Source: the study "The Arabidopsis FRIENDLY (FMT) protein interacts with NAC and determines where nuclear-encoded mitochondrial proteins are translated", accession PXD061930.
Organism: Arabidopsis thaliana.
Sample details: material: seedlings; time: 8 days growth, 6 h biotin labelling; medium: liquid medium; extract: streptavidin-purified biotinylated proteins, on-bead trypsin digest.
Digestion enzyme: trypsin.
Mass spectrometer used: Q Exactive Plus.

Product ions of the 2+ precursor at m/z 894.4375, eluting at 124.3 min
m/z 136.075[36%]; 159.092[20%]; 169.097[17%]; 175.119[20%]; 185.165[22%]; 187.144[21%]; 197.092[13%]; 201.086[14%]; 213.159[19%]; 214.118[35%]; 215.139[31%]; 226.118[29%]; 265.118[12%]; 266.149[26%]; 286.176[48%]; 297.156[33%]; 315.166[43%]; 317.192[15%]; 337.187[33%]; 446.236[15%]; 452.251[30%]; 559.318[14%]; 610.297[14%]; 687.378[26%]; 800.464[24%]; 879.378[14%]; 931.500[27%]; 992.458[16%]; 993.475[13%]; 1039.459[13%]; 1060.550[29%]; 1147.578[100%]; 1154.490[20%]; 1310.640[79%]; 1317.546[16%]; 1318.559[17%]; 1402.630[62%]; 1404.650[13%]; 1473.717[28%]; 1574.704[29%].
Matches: {"VNTYYSEMLQLEAAR": "99%"}
Modifications: none | Molecular formula: C78H122N20O26S | Theoretical neutral mass: 1786.8560 Da | Precursor mass error: +2.5 ppm | Order not fixed by the main ion series: V1-N2
Identified fragments: {"136.075": "imm Y", "175.119": "y(1)", "197.092": "b(2)-NH3", "201.086": "int EA", "214.118": "b(2)", "265.118": "int TY", "297.156": "b(3)-H2O", "315.166": "b(3)", "317.192": "y(3)", "446.236": "y(4)", "559.318": "y(5)", "687.378": "y(6)", "800.464": "y(7)", "931.500": "y(8)", "1060.550": "y(9)", "1147.578": "y(10)", "1310.640": "y(11)", "1473.717": "y(12)"}